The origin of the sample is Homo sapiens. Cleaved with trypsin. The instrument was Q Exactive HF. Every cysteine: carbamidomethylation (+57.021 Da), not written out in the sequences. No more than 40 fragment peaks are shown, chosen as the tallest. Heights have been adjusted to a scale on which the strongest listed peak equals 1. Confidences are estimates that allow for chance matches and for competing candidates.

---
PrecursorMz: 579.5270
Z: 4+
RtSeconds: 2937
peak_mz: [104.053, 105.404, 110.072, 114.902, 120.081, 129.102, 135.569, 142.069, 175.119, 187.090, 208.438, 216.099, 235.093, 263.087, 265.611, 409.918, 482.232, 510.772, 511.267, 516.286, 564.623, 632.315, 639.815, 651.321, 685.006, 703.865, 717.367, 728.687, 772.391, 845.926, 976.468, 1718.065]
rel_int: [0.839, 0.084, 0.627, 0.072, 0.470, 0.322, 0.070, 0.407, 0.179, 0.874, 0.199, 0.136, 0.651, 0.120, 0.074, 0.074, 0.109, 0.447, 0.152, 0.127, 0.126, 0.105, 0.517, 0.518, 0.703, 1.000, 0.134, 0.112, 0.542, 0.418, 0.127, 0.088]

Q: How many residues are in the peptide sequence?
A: Peptide length = 19 residues.

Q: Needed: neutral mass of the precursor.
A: M = (m/z − 1.00728) × 4 = 2314.079 Da.

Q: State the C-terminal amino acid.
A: Arginine (R).

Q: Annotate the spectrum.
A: 175.119 [y1] | 717.367 [y6] | 510.772 [y8++] | 639.815 [y10++] | 703.865 [y11++] | 772.391 [y12++] | 845.926 [y13++] | 632.315 [y15+++] | 651.321 [y16+++] | 685.006 [y17+++] | 728.687 [y18+++] | 263.087 [b2] | 235.093 [a2] | 216.099 [internal-TGG] | 104.053 [immonium M] | 110.072 [immonium H] | 120.081 [immonium F]

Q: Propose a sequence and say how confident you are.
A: {"MMTGGFFHKEEFRPNAPYR": "secure"}

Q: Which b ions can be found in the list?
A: b2.

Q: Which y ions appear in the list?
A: y1, y6, y8, y10, y11, y12, y13, y15, y16, y17 and y18.